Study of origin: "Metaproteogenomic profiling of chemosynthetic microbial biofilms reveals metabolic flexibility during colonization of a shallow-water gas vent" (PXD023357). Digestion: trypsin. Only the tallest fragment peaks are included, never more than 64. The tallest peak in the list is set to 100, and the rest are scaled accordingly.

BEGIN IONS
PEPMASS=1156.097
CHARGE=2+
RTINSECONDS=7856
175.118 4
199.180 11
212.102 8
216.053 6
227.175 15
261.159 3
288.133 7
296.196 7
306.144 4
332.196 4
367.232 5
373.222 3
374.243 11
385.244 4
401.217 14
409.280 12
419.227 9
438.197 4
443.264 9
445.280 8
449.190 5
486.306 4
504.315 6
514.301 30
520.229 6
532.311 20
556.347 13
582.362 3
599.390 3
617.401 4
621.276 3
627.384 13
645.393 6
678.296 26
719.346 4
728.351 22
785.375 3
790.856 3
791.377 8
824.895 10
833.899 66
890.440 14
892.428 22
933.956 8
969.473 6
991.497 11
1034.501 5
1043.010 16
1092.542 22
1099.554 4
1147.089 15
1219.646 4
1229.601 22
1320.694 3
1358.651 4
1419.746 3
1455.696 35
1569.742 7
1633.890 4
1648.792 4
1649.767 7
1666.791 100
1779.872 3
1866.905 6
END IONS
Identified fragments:
175.12	y1
449.19	y4
520.23	y5
621.28	y6
678.30	y7
791.38	y8
892.43	y9
991.50	y10
1092.54	y11
1229.60	y12
1358.65	y13
1455.70	y14
728.35	y14++
1569.74	y15
785.38	y15++
1666.79	y16
833.90	y16++
1779.87	y17
890.44	y17++
1866.91	y18
933.96	y18++
969.47	y19++
1043.01	y20++
1099.55	y21++
227.18	b2
374.24	b3
445.28	b4
532.31	b5
645.39	b6
1219.65	b11
1320.69	b12
1419.75	b13
1633.89	b15
719.35	y14-H2O++
1648.79	y16-H2O
1649.77	y16-NH3
824.90	y16-H2O++
1034.50	y20-NH3++
514.30	b5-H2O
627.38	b6-H2O
199.18	a2
504.32	a5
617.40	a6
1147.09	prec-H2O++
212.10	int PN
261.16	int IF
288.13	int FAS-H2O
306.14	int FAS
332.20	int IFA
419.23	int IFAS
438.20	int PNPE
Proposed sequence: IIFASLPNPEHTVTIGTAGC[Carbamidomethyl]GR
Certainty: near certain
Also possible: none
Calculated monoisotopic mass: 2310.1791 Da
Share of listed intensity explained: 88%
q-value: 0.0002
Residues whose order the peaks leave open: G19-G21